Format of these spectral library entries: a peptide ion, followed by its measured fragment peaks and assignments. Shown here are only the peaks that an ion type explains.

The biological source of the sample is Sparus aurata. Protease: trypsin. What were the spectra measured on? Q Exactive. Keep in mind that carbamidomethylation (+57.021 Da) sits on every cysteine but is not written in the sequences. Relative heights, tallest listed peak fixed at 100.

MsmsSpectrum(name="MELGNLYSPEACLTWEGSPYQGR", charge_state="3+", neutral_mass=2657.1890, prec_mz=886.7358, mz_array=[227.10, 232.14, 233.09, 260.14, 261.09, 285.15, 288.13, 298.14, 310.66, 314.13, 316.13, 360.20, 389.18, 458.17, 523.26, 528.21, 603.29, 620.31, 641.29, 658.32, 707.34, 764.36, 804.36, 821.39, 875.40, 891.39, 893.41, 908.41, 1079.49, 1180.53, 1293.61], intensity_array=[8, 12, 6, 6, 13, 9, 8, 12, 4, 4, 5, 7, 5, 6, 5, 8, 5, 48, 6, 9, 19, 100, 8, 5, 9, 8, 59, 7, 44, 35, 6], annotation=["internal-PE", "y2", "a2", "internal-TW-28", "b2", "internal-LGN", "internal-TW", "internal-PEA", "y5^2", "internal-SPE", "internal-WE", "y3", "internal-PYQ", "internal-PEAC", "y4", "b5-17", "y5-17", "y5", "b6-17", "b6", "y6", "y7", "b7-17", "b7", "y8-18", "b8-17", "y8", "b8", "y9", "y10", "y11"])
Conf.: very strong

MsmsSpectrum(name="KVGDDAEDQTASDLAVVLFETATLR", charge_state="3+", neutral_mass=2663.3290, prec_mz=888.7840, mz_array=[185.16, 213.16, 215.14, 244.09, 288.20, 387.18, 389.25, 460.29, 521.23, 530.23, 556.74, 561.33, 565.75, 586.28, 657.77, 666.78, 690.37, 714.32, 715.32, 723.32, 749.83, 758.84, 799.37, 799.87, 808.37, 819.43, 830.35, 837.44, 950.53, 958.40, 1049.59, 1059.45, 1130.49, 1148.66, 1219.71, 1332.55, 1445.63, 1516.66, 1615.74], intensity_array=[9, 8, 5, 6, 6, 6, 18, 17, 8, 5, 9, 30, 6, 5, 13, 31, 40, 8, 14, 13, 10, 22, 4, 5, 8, 6, 9, 100, 74, 13, 65, 9, 10, 31, 20, 28, 5, 15, 8], annotation=["internal-VL-28", "internal-VL", "internal-TL", "internal-DQ", "y2", "internal-ASDL", "y3", "y4", "b10-18^2", "b10^2", "b11-18^2", "y5", "b11^2", "b6", "b13-18^2", "b13^2", "y6", "b14-18^2", "b7", "b14^2", "b15-18^2", "b15^2", "b16-18^2", "b16-18^2 isotope", "b16^2", "y7-18", "b8", "y7", "y8", "b9", "y9", "b10", "b11", "y10", "y11", "b13", "b14", "b15", "b16"])
Conf.: very strong

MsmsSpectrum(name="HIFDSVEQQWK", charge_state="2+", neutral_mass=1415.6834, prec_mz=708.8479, mz_array=[101.07, 102.05, 110.07, 120.08, 129.10, 130.09, 147.11, 159.09, 223.15, 251.15, 257.12, 333.19, 357.17, 380.21, 443.24, 444.22, 461.25, 513.24, 572.28, 589.31, 600.27, 699.34, 718.35, 828.38, 904.45, 956.44, 1019.47, 1084.50, 1166.54, 1279.63], intensity_array=[10, 7, 73, 11, 24, 9, 15, 18, 100, 54, 5, 16, 5, 11, 5, 5, 6, 6, 5, 6, 4, 6, 9, 7, 9, 4, 7, 6, 41, 9], annotation=["imm. Q", "imm. E", "imm. H", "imm. F", "y1-18", "y1-17", "y1", "imm. W", "a2", "b2", "internal-QQ", "y2", "internal-VEQ", "b3-18", "y3-18", "y3-17", "y3", "b4", "y4-17", "y4", "b5", "b6", "y5", "b7", "y7", "b8", "y8", "b9", "y9", "y10"])
Conf.: very strong

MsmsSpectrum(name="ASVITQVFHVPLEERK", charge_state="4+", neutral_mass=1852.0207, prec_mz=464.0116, mz_array=[129.10, 130.09, 131.08, 147.11, 159.08, 240.13, 258.14, 329.18, 384.20, 386.22, 432.26, 561.30, 627.35, 674.38, 682.87, 691.38, 741.90, 771.43, 798.44, 870.50, 1007.56, 1154.63], intensity_array=[49, 21, 31, 40, 20, 17, 14, 15, 27, 16, 14, 10, 15, 11, 13, 11, 36, 100, 10, 26, 28, 11], annotation=["y1-18", "y1-17", "a2", "y1", "b2", "b3-18", "b3", "y5-17^2", "internal-VFH", "y6^2", "y3", "y4", "y10^2", "y5", "y11-17^2", "y11^2", "y12^2", "y6", "y13^2", "y7", "y8", "y9"])
Conf.: very strong

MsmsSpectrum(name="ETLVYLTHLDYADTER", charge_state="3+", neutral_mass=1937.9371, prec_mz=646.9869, mz_array=[136.07, 175.12, 185.16, 187.14, 203.10, 213.09, 213.16, 215.14, 231.10, 235.11, 235.14, 239.11, 249.16, 251.15, 263.14, 277.15, 326.17, 352.20, 405.21, 560.25, 591.27, 610.78, 667.32, 748.85, 754.33, 798.38, 869.36, 982.44, 1119.50, 1220.55], intensity_array=[100, 56, 32, 21, 26, 48, 17, 21, 27, 18, 15, 26, 26, 15, 19, 16, 41, 20, 44, 59, 21, 40, 26, 76, 53, 34, 79, 94, 37, 31], annotation=["imm. Y", "y1", "internal-LV-28", "internal-TL-28", "a2", "b2-18", "internal-LV", "internal-TL", "b2", "internal-YA", "internal-VY-28", "internal-TH", "internal-YL-28", "internal-HL", "internal-VY", "internal-YL", "b3-18", "internal-LTH", "y3", "y9^2", "y5", "y10^2", "y11^2", "y12^2", "y6", "y13^2", "y7", "y8", "y9", "y10"])
Conf.: very strong